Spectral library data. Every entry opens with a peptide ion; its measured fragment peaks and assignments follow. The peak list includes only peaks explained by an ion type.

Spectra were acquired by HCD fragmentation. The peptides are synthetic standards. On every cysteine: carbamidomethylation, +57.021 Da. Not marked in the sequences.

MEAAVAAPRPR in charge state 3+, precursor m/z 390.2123
102.054	1	immonium E
104.053	18	immonium M
115.086	2	int(AA-CO)
143.080	1	int(AA)
143.117	2	int(AV-CO)
171.111	2	int(AV)
173.090	2	int(EA-CO)
175.118	3	y1+
183.076	1	int(EA-H2O)
201.085	2	int(EA)
233.095	23	a2+
242.148	6	int(AAV)
254.112	1	int(EAA-H2O)
261.090	13	b2+
263.164	2	y4++
272.123	4	int(EAA)
272.170	3	y2+
298.683	3	y5++
313.184	3	int(AAVA)
332.124	1	b3+
334.202	7	y6++
383.737	17	y7++
384.537	1	precursor-NH3+++
419.255	20	y8++
454.773	100	y9++
508.304	6	y4-NH3+
510.289	10	y10-H2O++
519.294	59	y10++
525.328	6	y4+
579.335	5	y5-NH3+
596.365	5	y5+
650.374	8	y6-NH3+
667.399	12	y6+
749.435	2	y7-NH3+
766.466	2	y7+
Assignment confidence: 99%

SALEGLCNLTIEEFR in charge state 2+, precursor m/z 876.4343
120.081	29	immonium F
175.118	32	y1+
272.161	62	b3+
580.270	60	y4+
693.352	42	y5+
794.398	82	y6+
1021.530	69	y8+
1181.556	82	y9+
1182.561	88	y9+ isotope
1351.661	100	y11+
Assignment confidence: 99%

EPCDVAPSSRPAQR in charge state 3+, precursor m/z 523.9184
133.043	17	immonium C(cam)
141.101	3	int(AP-CO)
169.096	2	int(AP)
175.118	16	y1+
187.106	5	int(DV-CO)
199.106	3	a2+
209.092	27	b2-H2O+
215.101	4	int(DV)
248.068	4	int(CD-CO)
276.064	23	int(CD)
357.702	2	y6++
369.121	22	b3-H2O+
373.114	3	int(PCD)
375.132	10	int(CDV)
401.217	6	y7++
428.225	2	int(PSSR)
440.740	3	y8-H2O++
441.231	23	y8-NH3++
449.745	81	y8++
471.266	17	y4+
476.257	4	y9-H2O++
476.750	6	y9-NH3++
480.907	3	y13+++
484.149	25	b4-H2O+
485.263	100	y9++
525.795	3	y10-H2O++
534.798	69	y10++
583.308	2	y11-H2O++
592.311	49	y11++
663.321	5	y12-H2O++
663.820	6	y12-H2O++ isotope
672.326	48	y12++
697.374	5	y6-NH3+
784.405	11	y7-NH3+
881.451	15	y8-NH3+
Assignment confidence: 99%